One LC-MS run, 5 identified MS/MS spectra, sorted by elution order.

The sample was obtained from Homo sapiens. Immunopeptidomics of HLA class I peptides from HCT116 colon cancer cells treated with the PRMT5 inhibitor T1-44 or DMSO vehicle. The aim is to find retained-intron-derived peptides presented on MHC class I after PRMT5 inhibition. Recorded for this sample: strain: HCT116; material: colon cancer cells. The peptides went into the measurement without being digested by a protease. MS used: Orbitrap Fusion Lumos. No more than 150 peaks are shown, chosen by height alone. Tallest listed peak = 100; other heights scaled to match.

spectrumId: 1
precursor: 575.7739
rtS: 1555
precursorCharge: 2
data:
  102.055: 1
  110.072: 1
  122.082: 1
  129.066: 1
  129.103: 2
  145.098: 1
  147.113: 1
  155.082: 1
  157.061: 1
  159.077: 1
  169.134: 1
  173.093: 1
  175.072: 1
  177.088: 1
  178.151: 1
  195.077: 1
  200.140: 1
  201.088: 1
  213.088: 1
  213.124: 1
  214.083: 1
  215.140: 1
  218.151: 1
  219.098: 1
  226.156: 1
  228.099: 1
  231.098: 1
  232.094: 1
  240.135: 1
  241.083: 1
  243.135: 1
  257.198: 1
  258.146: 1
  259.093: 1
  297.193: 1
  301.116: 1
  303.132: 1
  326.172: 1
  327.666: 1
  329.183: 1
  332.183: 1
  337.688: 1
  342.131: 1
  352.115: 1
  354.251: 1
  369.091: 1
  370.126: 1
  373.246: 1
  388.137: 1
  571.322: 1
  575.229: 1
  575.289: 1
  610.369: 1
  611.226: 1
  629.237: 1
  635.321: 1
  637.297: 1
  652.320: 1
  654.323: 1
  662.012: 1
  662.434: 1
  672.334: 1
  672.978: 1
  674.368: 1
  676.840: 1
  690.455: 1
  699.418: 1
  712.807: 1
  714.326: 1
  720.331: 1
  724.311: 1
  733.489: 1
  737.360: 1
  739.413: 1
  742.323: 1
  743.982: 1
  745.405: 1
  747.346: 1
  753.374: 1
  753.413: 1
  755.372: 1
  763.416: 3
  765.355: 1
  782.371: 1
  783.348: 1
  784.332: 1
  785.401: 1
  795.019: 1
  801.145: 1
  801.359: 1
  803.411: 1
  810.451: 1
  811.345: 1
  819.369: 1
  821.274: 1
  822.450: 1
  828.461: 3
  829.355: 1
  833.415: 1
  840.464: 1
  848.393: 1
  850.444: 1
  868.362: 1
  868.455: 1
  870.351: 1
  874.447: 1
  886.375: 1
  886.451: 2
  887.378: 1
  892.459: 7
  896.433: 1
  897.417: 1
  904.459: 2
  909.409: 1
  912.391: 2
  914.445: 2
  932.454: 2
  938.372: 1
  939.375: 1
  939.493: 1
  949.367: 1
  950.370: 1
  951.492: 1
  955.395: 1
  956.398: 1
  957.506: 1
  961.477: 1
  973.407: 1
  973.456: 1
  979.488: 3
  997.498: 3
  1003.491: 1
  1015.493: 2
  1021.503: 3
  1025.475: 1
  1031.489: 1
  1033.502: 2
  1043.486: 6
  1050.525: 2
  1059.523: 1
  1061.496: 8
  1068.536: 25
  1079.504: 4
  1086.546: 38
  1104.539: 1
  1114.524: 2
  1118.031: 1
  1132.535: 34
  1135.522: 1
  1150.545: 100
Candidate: EEEKRM[Oxidation]LEA
Confidence: fairly confident, 90%
PTMs: oxidation on M6
Intensity explained: 53%
Taxon: Homo sapiens
What each peak is:
| m/z | ion |
|---|---|
| 102.06 | a1 |
| 201.09 | y2-H2O |
| 219.10 | y2 |
| 231.10 | a2 |
| 241.08 | b2-H2O |
| 259.09 | b2 |
| 327.67 | b5-H2O^2 |
| 332.18 | y3 |
| 370.13 | b3-H2O |
| 388.14 | b3 |
| 571.32 | y5-CH4SO |
| 635.32 | y5 |
| 654.32 | b5-H2O |
| 672.33 | b5 |
| 699.42 | y6-CH4SO |
| 745.41 | y6-H2O |
| 755.37 | b6-CH4SO |
| 763.42 | y6 |
| 801.36 | b6-H2O |
| 819.37 | b6 |
| 828.46 | y7-CH4SO |
| 868.46 | b7-CH4SO |
| 874.45 | y7-H2O |
| 892.46 | y7 |
| 904.46 | a7 |
| 914.45 | b7-H2O |
| 932.45 | b7 |
| 957.51 | y8-CH4SO |
| 997.50 | b8-CH4SO |
| 1003.49 | y8-H2O |
| 1021.50 | y8 |
| 1033.50 | a8 |
| 1043.49 | b8-H2O |
| 1061.50 | b8 |
| 1150.55 | precursor |

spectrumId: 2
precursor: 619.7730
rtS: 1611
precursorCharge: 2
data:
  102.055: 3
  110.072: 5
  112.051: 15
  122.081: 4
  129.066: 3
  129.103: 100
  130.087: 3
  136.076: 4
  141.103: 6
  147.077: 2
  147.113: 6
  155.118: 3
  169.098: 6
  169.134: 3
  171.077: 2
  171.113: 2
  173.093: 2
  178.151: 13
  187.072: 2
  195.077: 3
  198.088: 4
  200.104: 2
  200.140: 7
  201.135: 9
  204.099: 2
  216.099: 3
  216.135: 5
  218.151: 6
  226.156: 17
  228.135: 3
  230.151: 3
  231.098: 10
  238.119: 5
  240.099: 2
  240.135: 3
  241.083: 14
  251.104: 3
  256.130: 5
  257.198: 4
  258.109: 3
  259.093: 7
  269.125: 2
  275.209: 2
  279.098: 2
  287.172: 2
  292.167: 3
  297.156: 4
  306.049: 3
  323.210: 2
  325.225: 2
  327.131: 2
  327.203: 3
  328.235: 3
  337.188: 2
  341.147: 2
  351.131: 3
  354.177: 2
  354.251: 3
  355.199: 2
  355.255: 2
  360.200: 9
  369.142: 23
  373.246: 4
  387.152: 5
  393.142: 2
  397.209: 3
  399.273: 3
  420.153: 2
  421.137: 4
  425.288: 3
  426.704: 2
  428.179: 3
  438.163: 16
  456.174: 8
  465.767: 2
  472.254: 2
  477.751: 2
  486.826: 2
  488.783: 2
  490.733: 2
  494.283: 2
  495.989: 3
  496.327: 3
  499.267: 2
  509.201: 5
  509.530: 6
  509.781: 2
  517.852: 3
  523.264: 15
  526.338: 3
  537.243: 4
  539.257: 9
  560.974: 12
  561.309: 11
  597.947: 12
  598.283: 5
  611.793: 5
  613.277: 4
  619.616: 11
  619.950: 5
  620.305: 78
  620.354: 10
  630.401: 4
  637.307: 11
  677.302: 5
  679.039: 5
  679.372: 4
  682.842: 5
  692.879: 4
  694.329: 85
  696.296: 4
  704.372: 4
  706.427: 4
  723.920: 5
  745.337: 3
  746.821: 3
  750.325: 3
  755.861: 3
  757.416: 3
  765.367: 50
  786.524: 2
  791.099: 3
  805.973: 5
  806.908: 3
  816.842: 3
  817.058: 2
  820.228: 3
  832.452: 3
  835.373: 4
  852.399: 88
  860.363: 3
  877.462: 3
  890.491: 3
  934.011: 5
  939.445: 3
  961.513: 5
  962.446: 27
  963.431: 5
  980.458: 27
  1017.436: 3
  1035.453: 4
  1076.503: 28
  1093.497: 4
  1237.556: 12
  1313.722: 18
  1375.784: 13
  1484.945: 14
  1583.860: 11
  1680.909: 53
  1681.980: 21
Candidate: EEQSAGNYRNA
Confidence: confident, 99%
PTMs: none
Intensity explained: 34%
Taxon: Homo sapiens
What each peak is:
| m/z | ion |
|---|---|
| 102.06 | a1 |
| 136.08 | Imm-Y |
| 187.07 | y2-NH3 |
| 198.09 | internal SAG-H2O |
| 204.10 | y2 |
| 216.10 | internal SAG |
| 231.10 | a2 |
| 241.08 | b2-H2O |
| 259.09 | b2 |
| 360.20 | y3 |
| 369.14 | b3-H2O |
| 387.15 | b3 |
| 426.70 | y8^2 |
| 456.17 | b4-H2O |
| 490.73 | y9^2 |
| 523.26 | y4 |
| 637.31 | y5 |
| 677.30 | y6-NH3 |
| 694.33 | y6 |
| 765.37 | y7 |
| 835.37 | y8-NH3 |
| 852.40 | y8 |
| 962.45 | y9-H2O |
| 963.43 | y9-NH3 |
| 980.46 | y9 |
| 1017.44 | b9-H2O |
| 1035.45 | b9 |

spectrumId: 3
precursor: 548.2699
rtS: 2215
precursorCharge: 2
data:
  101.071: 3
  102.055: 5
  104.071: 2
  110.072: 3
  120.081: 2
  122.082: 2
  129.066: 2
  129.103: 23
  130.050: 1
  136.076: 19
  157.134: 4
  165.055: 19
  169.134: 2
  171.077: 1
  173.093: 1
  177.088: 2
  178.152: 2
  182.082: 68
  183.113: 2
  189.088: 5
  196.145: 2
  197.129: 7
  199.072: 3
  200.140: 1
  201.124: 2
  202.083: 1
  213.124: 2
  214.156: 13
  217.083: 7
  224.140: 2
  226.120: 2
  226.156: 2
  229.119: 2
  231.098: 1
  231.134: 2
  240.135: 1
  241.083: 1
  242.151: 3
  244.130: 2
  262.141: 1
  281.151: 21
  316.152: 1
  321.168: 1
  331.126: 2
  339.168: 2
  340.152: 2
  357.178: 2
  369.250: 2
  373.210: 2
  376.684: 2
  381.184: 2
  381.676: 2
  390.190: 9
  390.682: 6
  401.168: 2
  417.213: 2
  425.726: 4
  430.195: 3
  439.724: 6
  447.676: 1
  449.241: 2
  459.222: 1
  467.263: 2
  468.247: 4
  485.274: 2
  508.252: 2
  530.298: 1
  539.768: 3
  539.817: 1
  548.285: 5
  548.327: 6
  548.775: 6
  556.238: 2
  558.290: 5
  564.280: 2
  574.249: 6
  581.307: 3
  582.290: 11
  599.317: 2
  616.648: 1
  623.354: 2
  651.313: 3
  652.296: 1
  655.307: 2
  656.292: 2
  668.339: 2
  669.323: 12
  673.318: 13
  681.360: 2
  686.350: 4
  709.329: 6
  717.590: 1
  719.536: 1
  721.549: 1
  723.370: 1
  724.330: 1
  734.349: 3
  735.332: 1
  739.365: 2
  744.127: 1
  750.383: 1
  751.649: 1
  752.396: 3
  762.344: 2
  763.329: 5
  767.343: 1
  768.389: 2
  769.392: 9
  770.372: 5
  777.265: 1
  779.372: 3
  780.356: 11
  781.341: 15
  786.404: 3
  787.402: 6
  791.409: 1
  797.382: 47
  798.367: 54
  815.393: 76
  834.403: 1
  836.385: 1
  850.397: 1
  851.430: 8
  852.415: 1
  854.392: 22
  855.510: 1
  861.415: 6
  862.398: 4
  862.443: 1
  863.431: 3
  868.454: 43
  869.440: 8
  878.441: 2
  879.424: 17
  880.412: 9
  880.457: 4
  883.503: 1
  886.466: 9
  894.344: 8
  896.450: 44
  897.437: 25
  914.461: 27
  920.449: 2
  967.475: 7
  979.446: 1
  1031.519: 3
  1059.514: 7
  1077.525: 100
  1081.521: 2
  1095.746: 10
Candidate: QLDKNSEVY
Confidence: confident, 99%
PTMs: none
Intensity explained: 50%
Taxon: Homo sapiens
What each peak is:
| m/z | ion |
|---|---|
| 101.07 | a1 |
| 102.06 | Imm-E |
| 136.08 | Imm-Y |
| 182.08 | y1 |
| 189.09 | internal SE-CO |
| 199.07 | internal SE-H2O |
| 201.12 | internal LD-CO |
| 202.08 | internal NS |
| 214.16 | a2 |
| 217.08 | internal SE |
| 224.14 | b2-H2O |
| 229.12 | internal LD |
| 242.15 | b2 |
| 244.13 | internal DK |
| 281.15 | y2 |
| 316.15 | internal SEV |
| 331.13 | internal NSE |
| 339.17 | b3-H2O |
| 340.15 | b3-NH3 |
| 357.18 | b3 |
| 430.20 | internal NSEV |
| 459.22 | internal KNSE |
| 467.26 | b4-H2O |
| 468.25 | b4-NH3 |
| 485.27 | b4 |
| 581.31 | b5-H2O |
| 582.29 | b5-NH3 |
| 599.32 | b5 |
| 668.34 | b6-H2O |
| 669.32 | b6-NH3 |
| 686.35 | b6 |
| 739.37 | y6 |
| 787.40 | a7 |
| 797.38 | b7-H2O |
| 798.37 | b7-NH3 |
| 815.39 | b7 |
| 836.39 | y7-H2O |
| 854.39 | y7 |
| 886.47 | a8 |
| 896.45 | b8-H2O |
| 897.44 | b8-NH3 |
| 914.46 | b8 |
| 967.48 | y8 |

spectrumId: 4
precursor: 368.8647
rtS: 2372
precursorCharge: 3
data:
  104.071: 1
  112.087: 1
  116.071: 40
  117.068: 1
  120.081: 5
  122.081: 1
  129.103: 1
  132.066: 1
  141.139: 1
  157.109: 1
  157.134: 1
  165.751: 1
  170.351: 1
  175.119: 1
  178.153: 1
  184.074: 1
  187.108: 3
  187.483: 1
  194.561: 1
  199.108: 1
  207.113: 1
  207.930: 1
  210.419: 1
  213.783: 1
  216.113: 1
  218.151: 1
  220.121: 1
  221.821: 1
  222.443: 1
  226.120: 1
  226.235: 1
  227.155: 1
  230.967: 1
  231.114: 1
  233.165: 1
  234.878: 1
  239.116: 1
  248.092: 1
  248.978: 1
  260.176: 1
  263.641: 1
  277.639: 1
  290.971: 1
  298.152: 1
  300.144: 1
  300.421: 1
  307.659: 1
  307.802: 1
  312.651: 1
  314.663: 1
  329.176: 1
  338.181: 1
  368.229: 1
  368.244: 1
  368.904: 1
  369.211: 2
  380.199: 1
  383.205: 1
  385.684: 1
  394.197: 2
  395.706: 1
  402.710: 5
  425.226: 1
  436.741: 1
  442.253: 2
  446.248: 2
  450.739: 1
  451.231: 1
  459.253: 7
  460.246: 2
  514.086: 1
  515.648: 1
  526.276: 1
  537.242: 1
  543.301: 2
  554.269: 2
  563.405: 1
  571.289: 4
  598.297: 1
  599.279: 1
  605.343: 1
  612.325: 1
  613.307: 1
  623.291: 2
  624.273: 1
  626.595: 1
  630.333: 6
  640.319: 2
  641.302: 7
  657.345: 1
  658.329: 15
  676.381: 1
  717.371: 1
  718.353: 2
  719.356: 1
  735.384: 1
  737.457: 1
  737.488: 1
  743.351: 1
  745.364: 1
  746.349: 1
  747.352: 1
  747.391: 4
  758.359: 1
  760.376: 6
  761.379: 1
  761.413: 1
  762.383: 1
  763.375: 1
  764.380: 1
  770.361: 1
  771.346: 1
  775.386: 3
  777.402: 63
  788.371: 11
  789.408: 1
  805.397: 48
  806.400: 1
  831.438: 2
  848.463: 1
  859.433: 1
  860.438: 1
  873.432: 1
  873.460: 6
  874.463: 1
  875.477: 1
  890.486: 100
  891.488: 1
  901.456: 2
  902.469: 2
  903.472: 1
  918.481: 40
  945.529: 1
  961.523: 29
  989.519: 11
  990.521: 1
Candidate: RERESFLAP
Confidence: confident, 99%
PTMs: none
Intensity explained: 83%
Taxon: Homo sapiens
What each peak is:
| m/z | ion |
|---|---|
| 112.09 | Imm-R-NH3 |
| 116.07 | y1 |
| 120.08 | Imm-F |
| 187.11 | y2 |
| 277.64 | b4-NH3^2 |
| 394.20 | b6-H2O^2 |
| 425.23 | b3-NH3 |
| 442.25 | b3 |
| 450.74 | b7-H2O^2 |
| 451.23 | b7-NH3^2 |
| 554.27 | b4-NH3 |
| 630.33 | a5 |
| 640.32 | b5-H2O |
| 641.30 | b5-NH3 |
| 658.33 | b5 |
| 777.40 | a6 |
| 788.37 | b6-NH3 |
| 805.40 | b6 |
| 806.40 | b6 13C |
| 890.49 | a7 |
| 891.49 | a7 13C |
| 901.46 | b7-NH3 |
| 918.48 | b7 |
| 961.52 | a8 |
| 989.52 | b8 |
| 990.52 | b8 13C |

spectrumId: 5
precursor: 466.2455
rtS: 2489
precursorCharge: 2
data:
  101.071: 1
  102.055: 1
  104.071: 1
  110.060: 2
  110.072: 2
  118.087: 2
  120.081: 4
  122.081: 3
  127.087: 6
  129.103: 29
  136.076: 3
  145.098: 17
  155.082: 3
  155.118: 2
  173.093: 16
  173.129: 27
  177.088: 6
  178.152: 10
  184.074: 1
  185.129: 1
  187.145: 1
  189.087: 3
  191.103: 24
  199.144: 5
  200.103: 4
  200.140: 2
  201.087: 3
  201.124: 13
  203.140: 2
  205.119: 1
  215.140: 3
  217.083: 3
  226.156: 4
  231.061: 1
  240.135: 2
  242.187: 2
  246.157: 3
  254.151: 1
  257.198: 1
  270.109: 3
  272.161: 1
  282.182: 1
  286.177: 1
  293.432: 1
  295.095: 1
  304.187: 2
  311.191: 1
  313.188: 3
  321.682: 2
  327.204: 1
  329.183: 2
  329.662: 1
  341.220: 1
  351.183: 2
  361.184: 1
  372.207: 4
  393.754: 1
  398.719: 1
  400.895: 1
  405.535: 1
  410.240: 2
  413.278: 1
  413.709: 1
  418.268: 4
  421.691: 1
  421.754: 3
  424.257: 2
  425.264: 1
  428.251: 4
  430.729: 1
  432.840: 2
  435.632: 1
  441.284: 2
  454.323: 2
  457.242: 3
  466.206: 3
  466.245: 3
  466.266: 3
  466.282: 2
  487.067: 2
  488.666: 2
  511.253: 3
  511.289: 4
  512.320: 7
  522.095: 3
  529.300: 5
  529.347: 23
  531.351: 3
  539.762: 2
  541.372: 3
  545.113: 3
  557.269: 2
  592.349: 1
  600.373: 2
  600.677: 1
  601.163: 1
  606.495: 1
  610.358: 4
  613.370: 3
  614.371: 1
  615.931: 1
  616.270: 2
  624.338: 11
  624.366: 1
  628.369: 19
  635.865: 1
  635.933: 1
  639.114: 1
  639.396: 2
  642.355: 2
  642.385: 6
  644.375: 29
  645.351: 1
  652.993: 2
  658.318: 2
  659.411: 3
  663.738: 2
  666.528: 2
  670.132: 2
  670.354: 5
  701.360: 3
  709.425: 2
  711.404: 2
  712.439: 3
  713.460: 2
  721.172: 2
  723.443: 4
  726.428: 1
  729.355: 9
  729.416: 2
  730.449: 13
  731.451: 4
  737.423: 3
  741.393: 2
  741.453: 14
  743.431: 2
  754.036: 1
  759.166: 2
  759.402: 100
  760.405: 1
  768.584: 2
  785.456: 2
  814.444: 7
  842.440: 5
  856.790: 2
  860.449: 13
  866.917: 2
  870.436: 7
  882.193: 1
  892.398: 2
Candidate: ATDDGRLLA
Confidence: confident, 99%
PTMs: none
Intensity explained: 37%
What each peak is:
| m/z | ion |
|---|---|
| 145.10 | a2 |
| 155.08 | b2-H2O |
| 173.09 | b2 |
| 185.13 | y2-H2O |
| 203.14 | y2 |
| 270.11 | b3-H2O |
| 430.73 | y8^2 |
| 457.24 | precursor-H2O^2 |
| 466.25 | precursor^2 |
| 512.32 | y5-NH3 |
| 529.35 | y5 |
| 616.27 | b6 |
| 644.38 | y6 |
| 701.36 | a7 |
| 729.36 | b7 |
| 741.39 | y7-H2O |
| 759.40 | y7 |
| 760.41 | y7 13C |
| 814.44 | a8 |
| 842.44 | b8 |
| 860.45 | y8 |